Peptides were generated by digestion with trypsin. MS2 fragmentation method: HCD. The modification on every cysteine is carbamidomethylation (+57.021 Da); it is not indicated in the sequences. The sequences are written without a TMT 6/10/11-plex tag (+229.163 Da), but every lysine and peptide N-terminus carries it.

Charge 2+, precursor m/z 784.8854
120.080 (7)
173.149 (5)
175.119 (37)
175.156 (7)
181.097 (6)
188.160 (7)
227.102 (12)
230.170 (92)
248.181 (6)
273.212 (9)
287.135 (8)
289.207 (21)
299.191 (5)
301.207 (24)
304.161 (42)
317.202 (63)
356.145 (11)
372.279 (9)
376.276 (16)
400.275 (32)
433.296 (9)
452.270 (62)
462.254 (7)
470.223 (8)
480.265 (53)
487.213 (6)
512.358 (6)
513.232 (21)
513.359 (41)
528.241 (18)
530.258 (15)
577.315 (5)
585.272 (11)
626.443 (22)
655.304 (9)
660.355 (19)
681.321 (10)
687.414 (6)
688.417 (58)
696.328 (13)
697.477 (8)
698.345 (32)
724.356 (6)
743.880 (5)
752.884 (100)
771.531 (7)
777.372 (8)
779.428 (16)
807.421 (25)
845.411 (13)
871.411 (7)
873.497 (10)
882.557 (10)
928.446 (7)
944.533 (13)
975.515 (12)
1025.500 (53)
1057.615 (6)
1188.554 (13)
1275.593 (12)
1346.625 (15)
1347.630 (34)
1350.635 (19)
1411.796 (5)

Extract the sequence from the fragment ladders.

The precursor m/z of 784.8854 at charge 2+ translates to a neutral mass of 1567.756 Da.

Take water plus a proton (19.018) as the start and read the y series from the C-terminus:
y1 175.119: +156.101 = R
y2 304.161: +129.042 = E
y4 530.258: +226.097 = possibly E + P (order not shown)
y6 698.345: +168.087 = possibly A + P (order not shown)
y7 845.411: +147.066 = F
Beyond the last y ion, up to the whole peptide (MH+): 723.35 = unidentified residues

b series, read from the N-terminus, starting from a proton (1.007):
b1 317.202: +316.195 = S with the terminal +229.16
b2 480.265: +163.063 = Y
b3 577.315: +97.050 = P
b4 724.356: +147.041 = M(+15.99)
b5 871.411: +147.055 = F

Together the steps give SYPM(ox)F{168.087}{226.097}ER, with each open stretch written as its mass.

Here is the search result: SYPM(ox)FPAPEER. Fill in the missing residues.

The gap of 168.087 is PA, calculated 168.090.
The gap of 226.097 is PE, calculated 226.095.
Total: 1567.754 Da calculated, 1567.756 Da from the precursor.

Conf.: 0.99
Ions assigned:
120.08  immonium F
175.12  y1
230.17  intact tag
287.14  y2-NH3
289.21  a1
304.16  y2
317.20  b1
356.15  internal-PEE
452.27  a2
462.25  b2-H2O
480.27  b2
513.23  y4-NH3
530.26  y4
577.32  b3
660.36  b4-CH4SO
681.32  y6-NH3
698.35  y6
724.36  b4
752.88  precursor-CH4SO++
807.42  b5-CH4SO
845.41  y7
871.41  b5
928.45  y8-CH4SO
975.52  b7-CH4SO
1025.50  y9-CH4SO